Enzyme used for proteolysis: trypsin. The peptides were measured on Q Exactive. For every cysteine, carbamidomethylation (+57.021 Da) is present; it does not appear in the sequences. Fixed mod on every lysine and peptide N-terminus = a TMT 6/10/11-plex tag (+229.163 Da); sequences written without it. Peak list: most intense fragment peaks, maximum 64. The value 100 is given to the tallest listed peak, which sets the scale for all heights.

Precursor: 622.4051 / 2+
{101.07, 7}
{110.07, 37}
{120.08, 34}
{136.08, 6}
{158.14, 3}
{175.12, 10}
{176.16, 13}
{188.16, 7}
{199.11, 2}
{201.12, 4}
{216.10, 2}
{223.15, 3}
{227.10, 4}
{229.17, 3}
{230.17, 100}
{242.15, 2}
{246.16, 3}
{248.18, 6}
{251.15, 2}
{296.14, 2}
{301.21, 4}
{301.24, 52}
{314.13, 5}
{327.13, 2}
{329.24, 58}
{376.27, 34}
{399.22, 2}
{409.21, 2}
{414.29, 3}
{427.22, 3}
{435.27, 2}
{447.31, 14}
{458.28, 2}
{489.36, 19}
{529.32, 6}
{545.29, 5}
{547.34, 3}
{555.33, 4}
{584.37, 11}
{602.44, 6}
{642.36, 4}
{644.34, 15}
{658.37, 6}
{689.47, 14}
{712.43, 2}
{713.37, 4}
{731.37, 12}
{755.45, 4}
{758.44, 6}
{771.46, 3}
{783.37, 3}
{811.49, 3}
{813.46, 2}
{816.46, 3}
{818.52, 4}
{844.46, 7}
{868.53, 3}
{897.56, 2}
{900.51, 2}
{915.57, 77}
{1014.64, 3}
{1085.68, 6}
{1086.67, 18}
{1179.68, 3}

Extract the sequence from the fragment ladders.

With m/z 622.4051 and charge 2+, the precursor has a neutral mass of 1242.796 Da.

We read the y series from the C-terminus, starting from water plus a proton (19.018):
y1 376.27: +357.25 = K(+229.16)
y2 489.36: +113.09 = L/I
y3 602.44: +113.08 = L/I
y4 689.47: +87.03 = S
y5 818.52: +129.05 = E
y6 915.57: +97.05 = P
MH+ - last y ion: 328.23 = V with the terminal +229.16

b ladder, read from the N-terminal end, beginning with a proton (1.007):
b1 329.24: +328.23 = V with the terminal +229.16
b3 555.33: +226.09 = a gap (could be E + P, in either order)
b4 642.36: +87.03 = S
b5 755.45: +113.09 = L/I
b6 868.53: +113.08 = L/I
End of the b ladder to MH+ - H2O: 357.26 = K(+229.16)

The peptide comes out as VPESILK, calculated mass 1242.795 Da. These steps cannot tell L from I.

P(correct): 99%
Peaks accounted for: internal PE-CO 199.11; internal SI 201.12; internal PE 227.10; cleaved tag 230.17; a1 301.24; internal PES 314.13; b1 329.24; y1 376.27; internal PESI 427.22; y6 2+ 458.28; y2 489.36; b3 555.33; y3 602.44; b4 642.36; y4 689.47; b5 755.45; y5 818.52; b6 868.53; y6-H2O 897.56; y6 915.57